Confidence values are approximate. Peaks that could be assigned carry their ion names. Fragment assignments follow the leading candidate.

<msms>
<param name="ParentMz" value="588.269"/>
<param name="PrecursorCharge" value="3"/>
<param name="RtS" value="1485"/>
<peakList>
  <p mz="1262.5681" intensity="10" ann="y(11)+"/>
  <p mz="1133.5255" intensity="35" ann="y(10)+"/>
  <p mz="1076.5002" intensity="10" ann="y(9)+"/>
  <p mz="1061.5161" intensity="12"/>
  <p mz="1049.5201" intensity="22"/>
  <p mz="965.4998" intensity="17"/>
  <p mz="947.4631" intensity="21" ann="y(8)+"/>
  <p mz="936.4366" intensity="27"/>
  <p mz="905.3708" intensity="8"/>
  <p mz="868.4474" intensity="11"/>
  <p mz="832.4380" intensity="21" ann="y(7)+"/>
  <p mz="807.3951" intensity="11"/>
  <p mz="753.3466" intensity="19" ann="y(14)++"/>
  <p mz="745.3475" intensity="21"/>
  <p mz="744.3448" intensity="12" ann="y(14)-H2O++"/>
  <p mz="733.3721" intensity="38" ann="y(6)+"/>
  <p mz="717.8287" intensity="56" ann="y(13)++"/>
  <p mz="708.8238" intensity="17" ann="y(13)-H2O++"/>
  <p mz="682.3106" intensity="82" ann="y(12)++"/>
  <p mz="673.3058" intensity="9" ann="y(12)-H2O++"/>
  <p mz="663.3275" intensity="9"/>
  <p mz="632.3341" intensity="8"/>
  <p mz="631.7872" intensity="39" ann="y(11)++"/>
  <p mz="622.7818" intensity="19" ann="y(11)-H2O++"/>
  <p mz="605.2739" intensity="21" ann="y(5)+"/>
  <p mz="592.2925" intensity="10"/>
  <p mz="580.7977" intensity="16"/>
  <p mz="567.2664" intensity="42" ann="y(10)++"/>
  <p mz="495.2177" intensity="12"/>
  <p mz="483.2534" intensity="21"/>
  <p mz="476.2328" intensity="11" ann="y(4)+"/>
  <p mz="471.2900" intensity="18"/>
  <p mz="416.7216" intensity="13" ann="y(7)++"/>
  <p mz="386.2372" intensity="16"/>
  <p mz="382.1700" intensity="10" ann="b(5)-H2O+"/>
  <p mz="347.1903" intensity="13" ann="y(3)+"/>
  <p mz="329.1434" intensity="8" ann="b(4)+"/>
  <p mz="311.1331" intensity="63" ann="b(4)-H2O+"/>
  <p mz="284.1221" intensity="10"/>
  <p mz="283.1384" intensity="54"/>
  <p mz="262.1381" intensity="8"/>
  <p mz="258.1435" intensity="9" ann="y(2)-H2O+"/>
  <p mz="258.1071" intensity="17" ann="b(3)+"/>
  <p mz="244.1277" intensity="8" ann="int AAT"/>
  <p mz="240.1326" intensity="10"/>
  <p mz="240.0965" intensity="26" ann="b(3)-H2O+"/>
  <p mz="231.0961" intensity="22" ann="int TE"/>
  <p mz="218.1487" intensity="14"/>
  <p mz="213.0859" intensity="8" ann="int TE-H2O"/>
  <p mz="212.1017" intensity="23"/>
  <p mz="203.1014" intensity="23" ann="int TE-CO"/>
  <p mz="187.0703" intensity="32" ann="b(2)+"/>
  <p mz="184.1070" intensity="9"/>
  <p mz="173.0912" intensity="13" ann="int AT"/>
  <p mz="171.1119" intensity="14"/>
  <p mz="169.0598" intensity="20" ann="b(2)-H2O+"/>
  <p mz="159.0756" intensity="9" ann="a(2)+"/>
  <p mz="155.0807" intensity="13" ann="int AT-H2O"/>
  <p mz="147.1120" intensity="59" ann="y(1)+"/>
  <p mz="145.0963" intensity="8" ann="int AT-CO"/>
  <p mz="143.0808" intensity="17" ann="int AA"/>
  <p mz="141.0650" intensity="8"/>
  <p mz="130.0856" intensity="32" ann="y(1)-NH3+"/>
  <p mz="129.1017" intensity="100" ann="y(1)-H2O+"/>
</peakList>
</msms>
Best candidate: EGAAATEGEDVKEEAEK (confidence 0.99)
Theoretical neutral mass: 1761.7905 Da
Bond coverage: 14 of 16
Organism: Sparus aurata
Precursor neutral mass: 1761.785 Da

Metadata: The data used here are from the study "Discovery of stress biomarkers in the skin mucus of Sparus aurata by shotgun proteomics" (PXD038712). Organism: Sparus aurata. The sample: material: skin mucus; treatment: hypoxia. The sample was digested using trypsin. The instrument in this experiment was Q Exactive.